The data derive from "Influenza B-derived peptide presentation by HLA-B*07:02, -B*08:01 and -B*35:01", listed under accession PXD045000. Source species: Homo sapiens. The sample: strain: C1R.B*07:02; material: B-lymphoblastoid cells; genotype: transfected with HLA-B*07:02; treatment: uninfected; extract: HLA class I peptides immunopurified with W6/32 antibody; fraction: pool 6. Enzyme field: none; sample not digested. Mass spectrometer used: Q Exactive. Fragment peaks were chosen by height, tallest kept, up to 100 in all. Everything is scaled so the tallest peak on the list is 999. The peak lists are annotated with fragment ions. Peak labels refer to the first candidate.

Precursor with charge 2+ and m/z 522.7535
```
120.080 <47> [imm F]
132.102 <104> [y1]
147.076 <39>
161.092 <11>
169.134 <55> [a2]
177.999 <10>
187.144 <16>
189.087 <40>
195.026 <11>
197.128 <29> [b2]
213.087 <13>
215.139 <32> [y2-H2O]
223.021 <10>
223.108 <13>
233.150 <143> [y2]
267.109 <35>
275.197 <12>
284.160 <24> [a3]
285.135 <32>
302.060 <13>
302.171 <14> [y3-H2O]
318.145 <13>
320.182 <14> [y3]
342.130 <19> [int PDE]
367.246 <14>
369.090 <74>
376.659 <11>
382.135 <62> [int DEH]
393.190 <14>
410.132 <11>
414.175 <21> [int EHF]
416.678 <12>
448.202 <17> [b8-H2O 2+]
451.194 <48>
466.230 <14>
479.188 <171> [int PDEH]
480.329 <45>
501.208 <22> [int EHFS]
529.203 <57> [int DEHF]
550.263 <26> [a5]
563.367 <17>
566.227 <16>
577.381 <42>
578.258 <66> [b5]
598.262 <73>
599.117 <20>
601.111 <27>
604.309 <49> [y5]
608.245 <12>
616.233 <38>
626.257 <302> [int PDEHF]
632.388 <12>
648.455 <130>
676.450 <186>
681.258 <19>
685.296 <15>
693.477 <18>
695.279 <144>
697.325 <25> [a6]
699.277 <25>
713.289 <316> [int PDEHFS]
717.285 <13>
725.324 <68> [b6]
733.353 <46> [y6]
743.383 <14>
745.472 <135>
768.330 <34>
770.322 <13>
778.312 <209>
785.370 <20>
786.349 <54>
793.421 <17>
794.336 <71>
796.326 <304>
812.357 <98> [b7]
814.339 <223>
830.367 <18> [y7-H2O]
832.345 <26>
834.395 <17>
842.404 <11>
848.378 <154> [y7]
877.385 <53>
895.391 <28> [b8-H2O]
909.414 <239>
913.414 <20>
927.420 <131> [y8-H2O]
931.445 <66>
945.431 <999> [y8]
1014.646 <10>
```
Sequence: VPDEHFSTL, 99%
Modifications: none
Backbone bonds with an ion: 8 of 8
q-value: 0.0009
Source protein: Protein cholesin (CHLSN, Q9BRJ6)
Location: 136-144